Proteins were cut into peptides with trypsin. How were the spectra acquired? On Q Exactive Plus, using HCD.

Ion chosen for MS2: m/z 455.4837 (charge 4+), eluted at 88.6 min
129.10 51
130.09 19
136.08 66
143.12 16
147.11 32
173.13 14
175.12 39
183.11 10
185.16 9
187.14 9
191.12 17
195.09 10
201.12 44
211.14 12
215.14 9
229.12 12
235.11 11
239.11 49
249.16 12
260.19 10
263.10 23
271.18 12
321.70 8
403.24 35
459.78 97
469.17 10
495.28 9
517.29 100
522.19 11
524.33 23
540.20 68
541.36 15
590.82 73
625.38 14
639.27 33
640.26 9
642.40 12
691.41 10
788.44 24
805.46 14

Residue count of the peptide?
Its length is 15 residues.

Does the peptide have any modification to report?
Yes. Modification(s): deamidation on N3.

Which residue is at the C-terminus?
Arginine, i.e. R.

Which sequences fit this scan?
#1 THN[+0.9840]DAVFDIYTPRIR, probability 0.95

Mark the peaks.
136.08 imm. Y, 175.12 y(1), 201.12 int. DI-CO, 229.12 int. DI, 235.11 int. FD-CO, 239.11 b(2), 263.10 int. FD, 271.18 y(4)²⁺, 321.70 y(5)²⁺, 403.24 y(6)²⁺, 459.78 y(7)²⁺, 469.17 b(4), 517.29 y(8)²⁺, 522.19 b(5)-H2O, 524.33 y(4)-NH3, 540.20 b(5), 541.36 y(4), 590.82 y(9)²⁺, 625.38 y(5)-NH3, 639.27 b(6), 642.40 y(5), 788.44 y(6)-NH3, 805.46 y(6)